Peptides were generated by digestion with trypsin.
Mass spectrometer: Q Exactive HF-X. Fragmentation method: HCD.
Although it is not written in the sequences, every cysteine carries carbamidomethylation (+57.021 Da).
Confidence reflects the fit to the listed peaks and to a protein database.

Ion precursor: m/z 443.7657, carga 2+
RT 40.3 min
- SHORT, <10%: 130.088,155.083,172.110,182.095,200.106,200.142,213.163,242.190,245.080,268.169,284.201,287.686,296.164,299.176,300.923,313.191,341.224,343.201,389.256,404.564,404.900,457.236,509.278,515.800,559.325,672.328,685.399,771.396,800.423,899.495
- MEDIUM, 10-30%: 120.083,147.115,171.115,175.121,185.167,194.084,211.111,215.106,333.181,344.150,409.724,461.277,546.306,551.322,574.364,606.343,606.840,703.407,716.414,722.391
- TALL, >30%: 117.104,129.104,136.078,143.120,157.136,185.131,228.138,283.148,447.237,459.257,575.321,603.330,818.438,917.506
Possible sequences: {"GLLGVGTNR": "99%"}
Mods: none; Formula: C37H67N13O12; Monoisotopic mass: 885.5032 Da; Precursor mass error: +15.4 ppm; Matched intensity: 16%; Backbone bonds with an ion: 5 of 8; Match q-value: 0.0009
Explained peaks: {"y1": 175.121, "y4": 447.237, "y5": 546.306, "y6": 603.330, "y7": 716.414, "b2": 171.115, "b3": 284.201, "b4": 341.224, "a2": 143.120}
Likely also present: VQAIVDELKGEK, charge 3, m/z 443.59; its peaks: y1 147.115, b2 228.138, b3 299.176, y3 333.181, y4 461.277, y5 574.364, y6 703.407, y7 818.438, y8 917.506